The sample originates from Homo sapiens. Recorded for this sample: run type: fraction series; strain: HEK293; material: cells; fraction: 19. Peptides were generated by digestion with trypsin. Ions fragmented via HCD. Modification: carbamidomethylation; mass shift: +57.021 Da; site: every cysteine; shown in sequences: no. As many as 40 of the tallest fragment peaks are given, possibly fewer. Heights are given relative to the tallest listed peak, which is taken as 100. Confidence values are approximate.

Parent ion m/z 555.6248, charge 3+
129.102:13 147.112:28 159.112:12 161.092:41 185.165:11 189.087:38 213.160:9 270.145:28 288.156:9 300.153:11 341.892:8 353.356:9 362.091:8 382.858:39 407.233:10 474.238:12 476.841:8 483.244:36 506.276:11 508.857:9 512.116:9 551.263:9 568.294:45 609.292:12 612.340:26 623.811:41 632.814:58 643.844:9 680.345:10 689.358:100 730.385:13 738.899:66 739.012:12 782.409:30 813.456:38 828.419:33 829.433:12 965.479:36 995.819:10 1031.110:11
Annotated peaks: 147.112 y1 +K, 612.340 y5, 828.419 y7 +TD, 965.479 y8 +H, 483.244 y8^2, 568.294 y10^2 +GI, 632.814 y11^2 +Q[Deamidated], 689.358 y12^2 +I, 738.899 y13^2 +V, 782.409 y14^2 +S, 189.087 b2 +TS, 288.156 b3 +V, 129.102 y1-H2O, 474.238 y8-H2O^2, 623.811 y11-H2O^2, 680.345 y12-H2O^2, 730.385 y13-NH3^2, 270.145 b3-H2O, 161.092 a2, 185.165 int VI-CO, 213.160 int VI, 300.153 int IQ[Deamidated]G
Shortlist:
  TSVIQ[Deamidated]GIHTDHNTLK (prob. 99%)
Modified residues: deamidation on Q5
Calculated monoisotopic mass: 1663.8529 Da
Precursor error: -0.2 ppm
Matched intensity: 75%
Protein: Complex III assembly factor LYRM7 (LYRM7, Q5U5X0)
Residues: 68-82
Taxon: Homo sapiens